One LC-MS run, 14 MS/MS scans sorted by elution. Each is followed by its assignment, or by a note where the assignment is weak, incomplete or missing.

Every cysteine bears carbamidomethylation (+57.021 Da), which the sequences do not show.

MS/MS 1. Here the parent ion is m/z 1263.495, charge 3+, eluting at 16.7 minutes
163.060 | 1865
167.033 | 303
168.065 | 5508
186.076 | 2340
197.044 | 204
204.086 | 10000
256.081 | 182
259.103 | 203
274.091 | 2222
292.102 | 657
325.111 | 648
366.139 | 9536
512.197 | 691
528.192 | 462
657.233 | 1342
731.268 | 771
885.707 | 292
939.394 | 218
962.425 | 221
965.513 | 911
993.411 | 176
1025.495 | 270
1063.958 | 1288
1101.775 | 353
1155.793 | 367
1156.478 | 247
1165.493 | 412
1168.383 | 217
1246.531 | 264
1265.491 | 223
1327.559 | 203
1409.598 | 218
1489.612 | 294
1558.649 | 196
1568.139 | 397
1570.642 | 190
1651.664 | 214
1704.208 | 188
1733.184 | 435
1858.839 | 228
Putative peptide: unassigned
Observed mass: 3787.463 Da

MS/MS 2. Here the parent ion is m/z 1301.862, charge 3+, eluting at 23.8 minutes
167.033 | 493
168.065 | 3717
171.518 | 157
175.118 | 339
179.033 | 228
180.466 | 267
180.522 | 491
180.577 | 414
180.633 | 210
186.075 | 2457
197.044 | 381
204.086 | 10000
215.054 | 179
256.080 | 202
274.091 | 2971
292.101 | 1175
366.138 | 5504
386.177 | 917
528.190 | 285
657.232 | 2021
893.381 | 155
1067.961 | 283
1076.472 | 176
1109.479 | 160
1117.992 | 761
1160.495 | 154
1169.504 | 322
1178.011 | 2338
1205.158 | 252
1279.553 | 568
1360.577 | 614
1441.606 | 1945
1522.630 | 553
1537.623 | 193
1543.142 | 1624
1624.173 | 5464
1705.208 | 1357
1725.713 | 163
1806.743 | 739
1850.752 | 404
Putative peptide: RNDAGSYECEIQNPASAN(HexNAc4Hex4NeuAc1)R
Estimated confidence: probable, 90%
Molecular formula: C152H243N35O82S
Bonds covered: 4 of 18
Observed mass: 3902.564 Da
Peak identities: 175.12 (y1), 386.18 (b3), 893.38 (b8), 1537.62 (b13), 168.07 (ox HexNAc-2H2O), 186.08 (ox HexNAc-H2O), 204.09 (ox HexNAc), 274.09 (ox NeuAc-H2O), 292.10 (ox NeuAc), 366.14 (ox HexHexNAc), 528.19 (ox Hex2HexNAc), 657.23 (ox HexHexNAcNeuAc), 1076.47 (Y0++), 1178.01 (Y1++), 1279.55 (Y2++), 1360.58 (Y3++), 1441.61 (Y4++), 1522.63 (Y5++)

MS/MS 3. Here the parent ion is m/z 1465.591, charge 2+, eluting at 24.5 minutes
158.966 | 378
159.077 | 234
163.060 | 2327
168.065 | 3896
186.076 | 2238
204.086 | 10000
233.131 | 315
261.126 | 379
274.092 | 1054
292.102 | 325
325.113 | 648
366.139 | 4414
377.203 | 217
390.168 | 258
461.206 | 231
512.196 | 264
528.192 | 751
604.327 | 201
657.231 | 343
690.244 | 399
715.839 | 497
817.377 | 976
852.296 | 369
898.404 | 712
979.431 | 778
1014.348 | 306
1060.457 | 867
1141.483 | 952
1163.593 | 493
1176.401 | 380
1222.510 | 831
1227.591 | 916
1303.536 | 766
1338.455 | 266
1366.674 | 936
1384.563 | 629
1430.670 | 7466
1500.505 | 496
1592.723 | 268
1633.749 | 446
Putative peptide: M(ox)LEAYNLTEK with an N-glycan of about 1703 Da, composition not settled
Estimated confidence: probable, 90%
Observed mass: 2929.167 Da
Peak identities: 377.20 (y3), 604.33 (y5), 261.13 (b2), 390.17 (b3), 461.21 (b4), 233.13 (a2), 168.07 (ox HexNAc-2H2O), 186.08 (ox HexNAc-H2O), 204.09 (ox HexNAc), 366.14 (ox HexHexNAc), 528.19 (ox Hex2HexNAc), 715.84 (Y1++), 817.38 (Y2++), 898.40 (Y3++), 979.43 (Y4++), 1060.46 (Y5++), 1227.59 (Y0), 1430.67 (Y1), 1633.75 (Y2)

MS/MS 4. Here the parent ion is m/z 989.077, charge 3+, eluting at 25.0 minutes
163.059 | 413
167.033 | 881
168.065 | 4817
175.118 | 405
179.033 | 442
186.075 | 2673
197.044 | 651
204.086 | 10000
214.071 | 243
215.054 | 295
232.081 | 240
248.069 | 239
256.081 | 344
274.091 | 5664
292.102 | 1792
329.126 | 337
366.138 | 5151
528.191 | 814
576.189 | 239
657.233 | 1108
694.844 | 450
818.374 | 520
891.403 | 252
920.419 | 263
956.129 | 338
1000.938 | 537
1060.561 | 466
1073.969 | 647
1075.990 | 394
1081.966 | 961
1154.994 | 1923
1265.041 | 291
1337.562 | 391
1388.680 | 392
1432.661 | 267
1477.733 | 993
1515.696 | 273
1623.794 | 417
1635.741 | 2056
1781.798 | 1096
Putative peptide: SCPACPGSN(HexNAc3Hex3Fuc1NeuAc1)ITIR
Estimated confidence: probable, 90%
Molecular formula: C116H193N23O62S2
Bonds covered: 3 of 12
Observed mass: 2964.209 Da
Peak identities: 175.12 (y1), 248.07 (b2), 576.19 (b5), 168.07 (ox HexNAc-2H2O), 186.08 (ox HexNAc-H2O), 204.09 (ox HexNAc), 274.09 (ox NeuAc-H2O), 292.10 (ox NeuAc), 366.14 (ox HexHexNAc), 528.19 (ox Hex2HexNAc), 657.23 (ox HexHexNAcNeuAc), 818.37 (Y1++), 891.40 (Y1+Fuc++), 1000.94 (Y3++), 1081.97 (Y4++), 1432.66 (Y0), 1635.74 (Y1), 1781.80 (Y1+Fuc), 329.13 (int(CPA))

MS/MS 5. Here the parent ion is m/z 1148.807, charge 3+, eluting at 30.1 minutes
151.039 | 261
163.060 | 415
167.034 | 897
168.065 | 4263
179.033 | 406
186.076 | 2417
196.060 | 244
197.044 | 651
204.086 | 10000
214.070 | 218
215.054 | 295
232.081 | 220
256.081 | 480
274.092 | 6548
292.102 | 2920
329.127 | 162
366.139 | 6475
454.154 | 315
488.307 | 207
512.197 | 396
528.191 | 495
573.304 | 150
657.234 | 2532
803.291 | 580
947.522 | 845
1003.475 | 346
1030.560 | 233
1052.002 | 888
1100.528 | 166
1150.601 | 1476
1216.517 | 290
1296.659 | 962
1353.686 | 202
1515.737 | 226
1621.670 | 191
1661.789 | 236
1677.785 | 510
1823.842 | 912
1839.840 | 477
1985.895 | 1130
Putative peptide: NMTLLVEK carrying about 2497 Da of N-glycan of unsettled composition
Estimated confidence: probable, 90%
Observed mass: 3443.399 Da
Peak identities: 488.31 (y4), 573.30 (b5), 329.13 (b3-H2O), 168.07 (ox HexNAc-2H2O), 186.08 (ox HexNAc-H2O), 204.09 (ox HexNAc), 274.09 (ox NeuAc-H2O), 292.10 (ox NeuAc), 366.14 (ox HexHexNAc), 512.20 (ox HexHexNAcFuc), 528.19 (ox Hex2HexNAc), 657.23 (ox HexHexNAcNeuAc), 947.52 (Y0), 1150.60 (Y1), 1296.66 (Y1+Fuc), 1353.69 (Y2), 1515.74 (Y3), 1677.79 (Y4), 1839.84 (Y5)

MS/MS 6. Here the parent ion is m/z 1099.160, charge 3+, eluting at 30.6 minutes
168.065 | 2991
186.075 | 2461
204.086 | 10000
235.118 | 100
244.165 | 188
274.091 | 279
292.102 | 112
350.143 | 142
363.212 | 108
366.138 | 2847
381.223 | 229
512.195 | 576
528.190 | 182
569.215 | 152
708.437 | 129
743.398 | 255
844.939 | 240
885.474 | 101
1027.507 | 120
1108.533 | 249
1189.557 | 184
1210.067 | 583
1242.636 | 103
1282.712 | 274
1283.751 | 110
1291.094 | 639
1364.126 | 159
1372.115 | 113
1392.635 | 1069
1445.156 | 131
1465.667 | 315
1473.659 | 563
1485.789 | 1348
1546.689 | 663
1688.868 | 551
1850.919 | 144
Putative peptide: AEFNITLIHPK, glycosylated (about 2013 Da of glycan, composition uncertain)
Estimated confidence: probable, 90%
Observed mass: 3294.458 Da
Peak identities: 244.17 (y2), 381.22 (y3), 708.44 (y6), 363.21 (y3-H2O), 885.47 (b8-NH3), 168.07 (ox HexNAc-2H2O), 186.08 (ox HexNAc-H2O), 204.09 (ox HexNAc), 366.14 (ox HexHexNAc), 512.20 (ox HexHexNAcFuc), 528.19 (ox Hex2HexNAc), 743.40 (Y1++), 844.94 (Y2++), 1282.71 (Y0), 1485.79 (Y1), 1688.87 (Y2), 1850.92 (Y3), 235.12 (int(HP))

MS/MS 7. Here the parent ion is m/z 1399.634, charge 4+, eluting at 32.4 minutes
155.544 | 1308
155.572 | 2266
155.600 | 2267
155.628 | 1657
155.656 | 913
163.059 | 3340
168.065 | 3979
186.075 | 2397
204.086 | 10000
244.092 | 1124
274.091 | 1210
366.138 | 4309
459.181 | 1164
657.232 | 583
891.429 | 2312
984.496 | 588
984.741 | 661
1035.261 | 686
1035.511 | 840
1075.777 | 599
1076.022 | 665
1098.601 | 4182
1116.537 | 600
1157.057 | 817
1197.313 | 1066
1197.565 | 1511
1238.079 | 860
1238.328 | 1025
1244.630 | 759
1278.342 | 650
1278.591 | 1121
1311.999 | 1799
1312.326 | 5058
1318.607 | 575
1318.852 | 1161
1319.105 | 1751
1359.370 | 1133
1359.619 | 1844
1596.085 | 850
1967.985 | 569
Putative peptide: no reliable match
Observed mass: 5594.507 Da

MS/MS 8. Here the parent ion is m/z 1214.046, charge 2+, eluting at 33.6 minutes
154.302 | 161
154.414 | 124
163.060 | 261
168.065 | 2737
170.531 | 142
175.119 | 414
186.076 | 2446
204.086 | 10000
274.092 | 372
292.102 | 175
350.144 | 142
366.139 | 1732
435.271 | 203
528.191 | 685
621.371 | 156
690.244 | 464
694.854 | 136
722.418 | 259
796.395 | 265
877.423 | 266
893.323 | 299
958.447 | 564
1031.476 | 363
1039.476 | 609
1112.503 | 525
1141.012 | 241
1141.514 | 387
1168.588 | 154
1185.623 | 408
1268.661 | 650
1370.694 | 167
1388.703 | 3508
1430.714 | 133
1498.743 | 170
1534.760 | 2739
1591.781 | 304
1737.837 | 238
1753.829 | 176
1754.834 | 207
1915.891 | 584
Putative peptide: SYNVTSVLFR plus an N-glycan near 1241 Da; its composition is open
Estimated confidence: probable, 90%
Observed mass: 2426.077 Da
Peak identities: 175.12 (y1), 435.27 (y3), 621.37 (y5), 722.42 (y6), 168.07 (ox HexNAc-2H2O), 186.08 (ox HexNAc-H2O), 204.09 (ox HexNAc), 366.14 (ox HexHexNAc), 528.19 (ox Hex2HexNAc), 694.85 (Y1++), 796.40 (Y2++), 877.42 (Y3++), 958.45 (Y4++), 1039.48 (Y5++), 1185.62 (Y0), 1388.70 (Y1), 1534.76 (Y1+Fuc), 1591.78 (Y2), 1737.84 (Y2+Fuc), 1753.83 (Y3), 1915.89 (Y4), 1754.83 (Y3 isotope)

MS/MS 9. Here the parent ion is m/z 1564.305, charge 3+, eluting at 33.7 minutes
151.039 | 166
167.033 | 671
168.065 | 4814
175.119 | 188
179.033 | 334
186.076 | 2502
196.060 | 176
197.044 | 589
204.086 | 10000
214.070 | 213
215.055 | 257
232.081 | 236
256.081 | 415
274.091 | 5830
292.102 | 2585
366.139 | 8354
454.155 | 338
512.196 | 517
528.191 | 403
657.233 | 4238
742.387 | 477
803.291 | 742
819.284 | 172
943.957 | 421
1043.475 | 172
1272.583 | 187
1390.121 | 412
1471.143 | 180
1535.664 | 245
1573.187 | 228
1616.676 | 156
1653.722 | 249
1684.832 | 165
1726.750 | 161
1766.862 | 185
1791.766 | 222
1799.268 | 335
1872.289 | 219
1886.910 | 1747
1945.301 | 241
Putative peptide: unidentified
Observed mass: 4689.893 Da

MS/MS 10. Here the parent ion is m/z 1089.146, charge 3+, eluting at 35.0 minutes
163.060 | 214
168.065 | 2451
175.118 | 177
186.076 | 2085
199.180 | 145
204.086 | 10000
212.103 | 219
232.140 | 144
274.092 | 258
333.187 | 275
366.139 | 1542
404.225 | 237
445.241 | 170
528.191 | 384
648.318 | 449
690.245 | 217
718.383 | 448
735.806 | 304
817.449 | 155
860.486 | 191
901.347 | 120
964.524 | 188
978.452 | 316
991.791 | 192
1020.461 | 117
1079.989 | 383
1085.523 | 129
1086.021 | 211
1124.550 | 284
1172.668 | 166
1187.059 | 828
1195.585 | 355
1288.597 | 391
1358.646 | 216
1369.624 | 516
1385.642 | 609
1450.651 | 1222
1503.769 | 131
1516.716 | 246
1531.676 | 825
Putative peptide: ITPNNN(HexNAc3Hex3)GTYACFVSNLATGR
Estimated confidence: probable, 90%
Molecular formula: C134H213N31O61S
Bonds covered: 12 of 19
Observed mass: 3264.416 Da
Peak identities: 175.12 (y1), 232.14 (y2), 333.19 (y3), 404.23 (y4), 718.38 (y7), 817.45 (y8), 964.52 (y9), 1124.55 (y10), 1195.59 (y11), 1358.65 (y12), 1516.72 (y14), 978.45 (y18++), 1020.46 (y19-NH3++), 168.07 (ox HexNAc-2H2O), 186.08 (ox HexNAc-H2O), 204.09 (ox HexNAc), 366.14 (ox HexHexNAc), 528.19 (ox Hex2HexNAc), 1085.52 (Y0++), 1187.06 (Y1++), 1288.60 (Y2++), 1369.62 (Y3++), 1450.65 (Y4++), 1531.68 (Y5++), 212.10 (int(PN)), 1086.02 (Y0++ isotope)

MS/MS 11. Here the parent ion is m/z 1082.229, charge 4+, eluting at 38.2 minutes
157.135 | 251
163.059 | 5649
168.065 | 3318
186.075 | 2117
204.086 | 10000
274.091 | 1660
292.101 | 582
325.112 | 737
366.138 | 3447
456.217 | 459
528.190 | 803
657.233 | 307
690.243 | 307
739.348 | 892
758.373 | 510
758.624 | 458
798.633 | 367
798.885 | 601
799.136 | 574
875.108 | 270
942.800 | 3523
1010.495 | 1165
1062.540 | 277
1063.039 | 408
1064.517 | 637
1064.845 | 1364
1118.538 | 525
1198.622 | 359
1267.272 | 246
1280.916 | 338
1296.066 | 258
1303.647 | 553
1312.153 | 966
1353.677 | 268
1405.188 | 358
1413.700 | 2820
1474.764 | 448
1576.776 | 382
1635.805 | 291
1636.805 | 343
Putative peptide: NNGTLYAYIFLHHAGVLPWHDGK, glycosylated (about 1703 Da of glycan, composition uncertain)
Estimated confidence: probable, 90%
Observed mass: 4324.887 Da
Peak identities: 456.22 (y4), 739.35 (y6), 1353.68 (y12), 1062.54 (y18++), 1010.50 (b9), 168.07 (ox HexNAc-2H2O), 186.08 (ox HexNAc-H2O), 204.09 (ox HexNAc), 366.14 (ox HexHexNAc), 528.19 (ox Hex2HexNAc), 798.63 (Y3++++), 875.11 (Y0+++), 942.80 (Y1+++), 1064.52 (Y3+++), 1118.54 (Y4+++), 1312.15 (Y0++), 1413.70 (Y1++), 798.89 (Y3++++ isotope), 799.14 (Y3++++ 2nd isotope), 1063.04 (y18++ isotope), 1064.85 (Y3+++ isotope)

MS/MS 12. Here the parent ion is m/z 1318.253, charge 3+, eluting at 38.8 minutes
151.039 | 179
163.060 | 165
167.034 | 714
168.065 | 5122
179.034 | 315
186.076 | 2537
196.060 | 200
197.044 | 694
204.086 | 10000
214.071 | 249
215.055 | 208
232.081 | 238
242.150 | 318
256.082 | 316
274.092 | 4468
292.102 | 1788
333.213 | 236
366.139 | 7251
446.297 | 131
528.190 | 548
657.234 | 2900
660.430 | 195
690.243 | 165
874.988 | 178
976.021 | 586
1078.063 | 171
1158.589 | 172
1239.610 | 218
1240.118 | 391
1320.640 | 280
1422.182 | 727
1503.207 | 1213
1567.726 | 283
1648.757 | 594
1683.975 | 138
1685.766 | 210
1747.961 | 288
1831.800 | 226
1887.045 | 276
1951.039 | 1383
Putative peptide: LQLSNGNM(ox)TLTLLSVK, glycosylated (about 2205 Da of glycan, composition uncertain)
Estimated confidence: probable, 90%
Observed mass: 3951.737 Da
Peak identities: 333.21 (y3), 446.30 (y4), 660.43 (y6), 242.15 (b2), 168.07 (ox HexNAc-2H2O), 186.08 (ox HexNAc-H2O), 204.09 (ox HexNAc), 274.09 (ox NeuAc-H2O), 292.10 (ox NeuAc), 366.14 (ox HexHexNAc), 528.19 (ox Hex2HexNAc), 657.23 (ox HexHexNAcNeuAc), 976.02 (Y1++), 1158.59 (Y3++), 1239.61 (Y4++), 1320.64 (Y5++), 1747.96 (Y0), 1951.04 (Y1), 1240.12 (Y4++ isotope)

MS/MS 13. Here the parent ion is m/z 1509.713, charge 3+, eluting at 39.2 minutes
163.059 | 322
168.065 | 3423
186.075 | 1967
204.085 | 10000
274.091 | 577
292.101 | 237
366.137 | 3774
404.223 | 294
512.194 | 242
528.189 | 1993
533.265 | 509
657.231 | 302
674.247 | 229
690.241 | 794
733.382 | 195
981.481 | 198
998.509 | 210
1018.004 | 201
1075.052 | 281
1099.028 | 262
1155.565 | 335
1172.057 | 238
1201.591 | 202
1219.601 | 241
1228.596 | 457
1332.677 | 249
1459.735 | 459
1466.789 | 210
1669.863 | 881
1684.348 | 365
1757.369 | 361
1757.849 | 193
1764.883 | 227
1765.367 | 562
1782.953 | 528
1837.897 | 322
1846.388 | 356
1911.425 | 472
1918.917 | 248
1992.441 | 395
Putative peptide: none found
Observed mass: 4526.117 Da

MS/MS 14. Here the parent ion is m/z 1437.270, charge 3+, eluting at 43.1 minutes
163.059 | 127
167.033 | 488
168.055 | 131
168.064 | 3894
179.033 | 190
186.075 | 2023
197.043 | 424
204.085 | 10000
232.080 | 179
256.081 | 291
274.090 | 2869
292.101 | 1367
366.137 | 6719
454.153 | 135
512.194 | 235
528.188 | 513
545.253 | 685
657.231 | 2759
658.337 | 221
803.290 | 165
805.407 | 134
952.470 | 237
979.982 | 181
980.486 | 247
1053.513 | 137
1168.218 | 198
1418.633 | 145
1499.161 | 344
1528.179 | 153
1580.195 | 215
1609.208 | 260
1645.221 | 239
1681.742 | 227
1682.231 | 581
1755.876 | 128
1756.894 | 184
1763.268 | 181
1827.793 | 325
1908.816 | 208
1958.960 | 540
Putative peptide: YLGN(HexNAc5Hex5Fuc1NeuAc2)ATAIFFLPDEGK
Estimated confidence: probable, 90%
Molecular formula: C181H281N25O94
Bonds covered: 4 of 15
Observed mass: 4308.788 Da
Peak identities: 545.25 (y5), 658.34 (y6), 805.41 (y7), 952.47 (y8), 168.06 (ox HexNAc-2H2O), 186.08 (ox HexNAc-H2O), 204.09 (ox HexNAc), 274.09 (ox NeuAc-H2O), 292.10 (ox NeuAc), 366.14 (ox HexHexNAc), 512.19 (ox HexHexNAcFuc), 528.19 (ox Hex2HexNAc), 657.23 (ox HexHexNAcNeuAc), 979.98 (Y1++), 1755.88 (Y0), 1958.96 (Y1), 980.49 (Y1++ isotope), 1756.89 (Y0 isotope)

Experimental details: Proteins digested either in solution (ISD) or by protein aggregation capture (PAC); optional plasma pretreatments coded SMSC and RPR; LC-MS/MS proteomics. Peptides were generated by digestion with trypsin. Peptides were fragmented with HCD.